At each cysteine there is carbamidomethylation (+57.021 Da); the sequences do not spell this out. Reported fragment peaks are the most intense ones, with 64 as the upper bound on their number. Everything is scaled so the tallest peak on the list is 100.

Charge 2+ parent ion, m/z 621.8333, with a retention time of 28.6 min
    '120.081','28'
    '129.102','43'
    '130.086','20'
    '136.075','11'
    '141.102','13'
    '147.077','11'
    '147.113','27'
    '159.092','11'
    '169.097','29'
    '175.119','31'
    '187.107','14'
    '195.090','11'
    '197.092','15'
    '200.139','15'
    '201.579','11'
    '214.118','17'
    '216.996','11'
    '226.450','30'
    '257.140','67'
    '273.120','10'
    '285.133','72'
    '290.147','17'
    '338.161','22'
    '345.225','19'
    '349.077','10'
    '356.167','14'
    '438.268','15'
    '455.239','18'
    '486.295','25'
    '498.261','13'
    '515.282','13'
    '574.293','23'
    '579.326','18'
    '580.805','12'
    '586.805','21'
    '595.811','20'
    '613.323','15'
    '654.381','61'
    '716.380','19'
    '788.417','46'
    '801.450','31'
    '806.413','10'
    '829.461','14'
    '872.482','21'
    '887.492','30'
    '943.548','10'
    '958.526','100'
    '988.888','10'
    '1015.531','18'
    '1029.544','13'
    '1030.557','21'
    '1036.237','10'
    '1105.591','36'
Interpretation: HFAVTLGGDVAR - 99%
Molecular formula: C55H87N17O16
Calculated monoisotopic mass: 1241.6517 Da
Precursor mass error: +0.3 ppm
Share of listed intensity explained: 43%
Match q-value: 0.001
Fragment matches:
m/z 120.081: imm. F
m/z 175.119: y1
m/z 257.140: a2
m/z 285.133: b2
m/z 338.161: b3-H2O
m/z 345.225: y3
m/z 356.167: b3
m/z 455.239: b4
m/z 574.293: y6
m/z 613.323: parent-NH3++
m/z 788.417: y8
m/z 887.492: y9
m/z 958.526: y10
m/z 1105.591: y11
Another precursor seems to contribute: DVAELHLYQR/2 at m/z 622.33, with y4 579.326, y5 716.380, y6 829.461, y8 1029.544

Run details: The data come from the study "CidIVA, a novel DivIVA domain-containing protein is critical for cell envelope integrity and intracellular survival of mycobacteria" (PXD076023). Recorded for this sample: organism: Mycobacterium smegmatis; material: cell lysate immunoprecipitate; treatment: anti-FLAG pull-down; time: 12 h growth. Digested with trypsin. Instrument: orbitrap, HCD.